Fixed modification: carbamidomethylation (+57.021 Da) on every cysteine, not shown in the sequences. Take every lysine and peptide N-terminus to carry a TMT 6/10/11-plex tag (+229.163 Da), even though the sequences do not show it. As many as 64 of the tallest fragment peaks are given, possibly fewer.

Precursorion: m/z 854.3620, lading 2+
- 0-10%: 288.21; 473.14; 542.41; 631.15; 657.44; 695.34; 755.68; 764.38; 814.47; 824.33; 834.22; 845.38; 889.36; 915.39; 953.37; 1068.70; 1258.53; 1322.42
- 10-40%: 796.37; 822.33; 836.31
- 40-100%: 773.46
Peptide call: GSVS[Phospho]DEEM[Oxidation]MELR, probability 0.50; GSVS[Phospho]DEEMM[Oxidation]ELR, probability 0.35; GS[Phospho]VSDEEMM[Oxidation]ELR, probability 0.05
From protein: Plastin-2 (LCP1, P13796)
Location: 4-15
What each peak is, assuming the first: 288.21 (y2), 542.41 (b4-H3PO4), 657.44 (b5-H3PO4), 695.34 (y5), 824.33 (y6), 845.38 (parent-H2O++), 915.39 (b7-H3PO4), 953.37 (y7), 1322.42 (b10-H3PO4)

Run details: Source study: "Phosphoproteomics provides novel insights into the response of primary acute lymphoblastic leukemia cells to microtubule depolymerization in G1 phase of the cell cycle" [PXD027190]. The specimen is from Homo sapiens. Sample conditions: strain: ALL-5 primary acute lymphoblastic leukemia cells; material: cells (G1 phase, elutriated); health: acute lymphoblastic leukemia; medium: Iscove's Modified Dulbecco's Medium with supplements; extract: phosphopeptide enriched (TiO2 and Fe-NTA). Proteins were cut into peptides with trypsin. Instrument for these spectra: Orbitrap Fusion Lumos. Fragment m/z values are accurate only to about 0.5.